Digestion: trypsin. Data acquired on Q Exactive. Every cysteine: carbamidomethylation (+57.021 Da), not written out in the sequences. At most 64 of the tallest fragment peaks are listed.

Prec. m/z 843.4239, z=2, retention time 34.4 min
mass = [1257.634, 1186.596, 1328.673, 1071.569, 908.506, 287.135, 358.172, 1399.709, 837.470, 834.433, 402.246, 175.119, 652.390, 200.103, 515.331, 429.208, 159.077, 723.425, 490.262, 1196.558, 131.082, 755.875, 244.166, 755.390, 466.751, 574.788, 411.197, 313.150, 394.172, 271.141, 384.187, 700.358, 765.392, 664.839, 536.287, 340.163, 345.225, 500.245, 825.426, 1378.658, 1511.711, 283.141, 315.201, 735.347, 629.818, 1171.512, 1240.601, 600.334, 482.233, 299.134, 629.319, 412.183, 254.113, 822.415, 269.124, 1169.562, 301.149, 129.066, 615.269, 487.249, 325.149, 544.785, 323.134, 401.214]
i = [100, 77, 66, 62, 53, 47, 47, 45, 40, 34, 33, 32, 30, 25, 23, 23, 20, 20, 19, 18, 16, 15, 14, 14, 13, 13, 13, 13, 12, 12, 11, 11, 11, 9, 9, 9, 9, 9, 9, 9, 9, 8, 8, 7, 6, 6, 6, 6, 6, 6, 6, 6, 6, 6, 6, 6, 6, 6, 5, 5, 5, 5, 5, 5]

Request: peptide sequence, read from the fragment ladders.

Taking the precursor at m/z 843.4239 with its charge of 2+, we get a neutral mass of 1684.833 Da.

From a start of water plus a proton (19.018), the y ions read from the C-terminal end:
y1 175.119: +156.101 = R
y3 345.225: +170.106 = a mass that would fit A + V, or G + L/I
y4 402.246: +57.021 = G
y5 515.331: +113.085 = L/I
y6 652.390: +137.059 = H
y7 723.425: +71.035 = A
y8 837.470: +114.045 = N
y9 908.506: +71.036 = A
y10 1071.569: +163.063 = Y
y11 1186.596: +115.027 = D
y12 1257.634: +71.038 = A
y13 1328.673: +71.039 = A
y14 1399.709: +71.036 = A
Step from the final y ion to the whole peptide (MH+): 286.13 = a gap (residues unknown)

Take a proton (1.007) as the start and read the b series from the N-terminus:
b2 159.077: +158.070 = a mass that would fit A + S, or G + T
b3 287.135: +128.058 = Q
b4 358.172: +71.037 = A
b5 429.208: +71.036 = A
b6 500.245: +71.037 = A
b7 615.269: +115.024 = D
b 1171.512: +556.243 = a gap (residues unknown)
b 1511.711: +340.199 = a gap (residues unknown)
(MH+ - H2O) less the final b ion: 156.12 = R

Partial sequence: (158.070 Da)QAAADYANAHLG(170.106 Da)R. Any L could be I.

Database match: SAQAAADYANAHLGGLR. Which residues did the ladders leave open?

158.070 = SA (calculated 158.069)
170.106 = GL (calculated 170.106)
Calculated mass 1684.828 Da; observed 1684.833 Da.

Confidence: near certain, 99%
Matched peaks:
* 131.08 = a2
* 159.08 = b2
* 175.12 = y1
* 200.10 = AQ internal
* 269.12 = b3-H2O
* 271.14 = AQA internal
* 287.14 = b3
* 340.16 = b4-H2O
* 345.23 = y3
* 358.17 = b4
* 401.21 = a5
* 402.25 = y4
* 411.20 = b5-H2O
* 412.18 = b5-NH3
* 429.21 = b5
* 482.23 = b6-H2O
* 500.25 = b6
* 515.33 = y5
* 536.29 = y10++
* 615.27 = b7
* 629.32 = y12++
* 629.82 = y12++ iso1
* 652.39 = y6
* 664.84 = y13++
* 700.36 = y14++
* 723.43 = y7
* 755.88 = y15-NH3++
* 837.47 = y8
* 908.51 = y9
* 1071.57 = y10
* 1169.56 = y11-NH3
* 1171.51 = b12
* 1186.60 = y11
* 1240.60 = y12-NH3
* 1257.63 = y12
* 1328.67 = y13
* 1399.71 = y14
* 1511.71 = b16